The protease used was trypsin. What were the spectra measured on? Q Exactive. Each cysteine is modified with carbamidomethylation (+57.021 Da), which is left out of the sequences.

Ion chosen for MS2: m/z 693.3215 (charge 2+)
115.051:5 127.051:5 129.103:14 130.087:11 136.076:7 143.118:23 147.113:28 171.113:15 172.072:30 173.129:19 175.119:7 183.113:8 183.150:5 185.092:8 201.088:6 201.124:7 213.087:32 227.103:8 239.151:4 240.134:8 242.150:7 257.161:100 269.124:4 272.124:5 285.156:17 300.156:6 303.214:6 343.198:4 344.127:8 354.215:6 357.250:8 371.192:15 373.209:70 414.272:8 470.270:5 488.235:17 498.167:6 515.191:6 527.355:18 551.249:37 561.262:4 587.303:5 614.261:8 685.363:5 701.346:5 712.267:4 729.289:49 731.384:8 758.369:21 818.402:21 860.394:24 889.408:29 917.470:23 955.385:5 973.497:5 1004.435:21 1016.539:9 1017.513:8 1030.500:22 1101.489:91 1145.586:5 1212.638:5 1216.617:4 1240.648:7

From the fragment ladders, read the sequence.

The neutral mass calculated from the precursor m/z 693.3215 and charge 2+ is 1384.628 Da.

y fragments, read from the C-terminus, starting with one water and one proton (19.018):
y1 147.113: +128.095 = K
y3 373.209: +226.096 = a gap, perhaps E + P
y4 488.235: +115.026 = D
y5 587.303: +99.068 = V
y6 701.346: +114.043 = N
y7 758.369: +57.023 = G
y8 889.408: +131.039 = M
y9 1004.435: +115.027 = D
y10 1101.489: +97.054 = P
From the final y ion to the whole peptide (MH+): 284.15 = a gap, perhaps F + H, or Q + R

b ladder (N-terminus first), start = proton (1.007):
b ion 115.051: +114.044 = tentatively N, or G + G
b ion 172.072: +57.021 = G
b ion 285.156: +113.084 = L/I

These singly charged ions give only part of the sequence: (114.044 Da)GLPDMGNVD(226.096 Da)K. L stands for leucine or isoleucine, which have the same mass.

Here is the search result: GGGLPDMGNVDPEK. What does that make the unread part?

114.044 Da is GG, whose residues add up to 114.043.
226.096 Da is PE, whose residues add up to 226.095.
Peptide mass: 1384.629 Da (calculated).

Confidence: very high
Interpreted peaks:
* 115.051 = b2
* 129.103 = y1-H2O
* 130.087 = y1-NH3
* 147.113 = y1
* 172.072 = b3
* 257.161 = a4
* 285.156 = b4
* 344.127 = int PDM
* 373.209 = y3
* 488.235 = y4
* 515.191 = int PDMGN
* 551.249 = y10++
* 587.303 = y5
* 614.261 = int PDMGNV
* 701.346 = y6
* 758.369 = y7
* 889.408 = y8
* 1004.435 = y9
* 1101.489 = y10